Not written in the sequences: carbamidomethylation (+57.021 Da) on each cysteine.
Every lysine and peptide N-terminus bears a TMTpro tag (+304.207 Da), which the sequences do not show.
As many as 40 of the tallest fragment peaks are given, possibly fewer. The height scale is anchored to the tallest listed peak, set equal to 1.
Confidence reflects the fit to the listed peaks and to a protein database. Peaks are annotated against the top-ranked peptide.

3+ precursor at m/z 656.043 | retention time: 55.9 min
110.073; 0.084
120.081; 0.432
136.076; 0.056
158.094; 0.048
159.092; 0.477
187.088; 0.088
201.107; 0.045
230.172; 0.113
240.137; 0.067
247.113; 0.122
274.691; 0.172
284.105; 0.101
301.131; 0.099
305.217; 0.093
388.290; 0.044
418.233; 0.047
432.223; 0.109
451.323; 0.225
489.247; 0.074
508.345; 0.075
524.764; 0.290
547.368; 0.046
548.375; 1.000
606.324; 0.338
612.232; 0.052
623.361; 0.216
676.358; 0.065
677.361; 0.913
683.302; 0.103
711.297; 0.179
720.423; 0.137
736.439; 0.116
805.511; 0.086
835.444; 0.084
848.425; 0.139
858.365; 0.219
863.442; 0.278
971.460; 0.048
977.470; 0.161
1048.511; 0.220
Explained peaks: 159.092: imm W | 274.691: y_2^2 | 301.131: internal WN | 305.217: cleaved tag | 451.323: y_1 | 548.375: y_2 | 606.324: b_2 | 677.361: b_3 | 805.511: y_5 | 835.444: a_4 | 863.442: b_4
Top candidate: WDAWNALGSLPK
Estimated confidence: 0.99
Modified residues: only the fixed ones
Share of listed intensity explained: 52%
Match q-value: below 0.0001
Protein: Enoyl-CoA delta isomerase 2 (Eci2, Q9WUR2)
Organism: Mus musculus
Observed mass: 1965.107 Da

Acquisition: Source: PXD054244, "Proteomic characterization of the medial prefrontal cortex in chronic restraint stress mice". The sample was obtained from Mus musculus. Conditions of this sample: material: medial prefrontal cortex. Cleaved with trypsin. Acquired on Orbitrap Fusion Lumos.